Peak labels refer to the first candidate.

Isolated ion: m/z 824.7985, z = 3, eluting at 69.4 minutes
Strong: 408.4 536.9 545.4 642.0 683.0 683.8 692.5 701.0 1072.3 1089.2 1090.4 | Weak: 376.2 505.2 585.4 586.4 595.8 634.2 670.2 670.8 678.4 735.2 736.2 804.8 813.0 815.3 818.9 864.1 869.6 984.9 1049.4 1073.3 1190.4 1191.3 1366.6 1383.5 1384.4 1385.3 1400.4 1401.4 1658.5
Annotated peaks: {"y1": 376.2, "y2": 505.2, "y3": 634.2, "y4": 735.2, "y5": 864.1, "y7": 1089.2, "y7²⁺": 545.4, "y8": 1190.4, "y8²⁺": 595.8, "y10": 1400.4, "y10²⁺": 701.0, "b3": 815.3, "b3²⁺": 408.4, "b6²⁺": 536.9, "b7²⁺": 585.4, "b8²⁺": 642.0, "b9": 1383.5, "b9²⁺": 692.5, "b11²⁺": 804.8, "b12²⁺": 869.6, "b14²⁺": 984.9, "b15²⁺": 1049.4, "b9-NH3": 1366.6, "b9-H2O²⁺ or b2-NH3": 683.0, "b6 or y7-NH3": 1072.3, "p-H2O³⁺": 818.9, "y4 M+1": 736.2, "b9 M+1": 1384.4, "y10 M+1": 1401.4}
Candidates:
1) [TMT6plex]-K[TMT6plex]IDGAEPLTPQETEEK[TMT6plex]: confident
PTMs: a TMT 6/10/11-plex tag on the N-terminus, a TMT 6/10/11-plex tag on K1 and a TMT 6/10/11-plex tag on K16
Formula: C100[13C]12H185N22[15N]3O36
Intensity explained: 79%
Bond coverage: 10 of 15
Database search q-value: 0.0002

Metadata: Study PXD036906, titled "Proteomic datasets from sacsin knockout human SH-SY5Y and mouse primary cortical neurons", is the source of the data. This one is from Mus musculus. The sample was digested using trypsin. The data were collected using CID fragmentation. Low-resolution MS/MS; allow 0.5 m/z on fragment masses.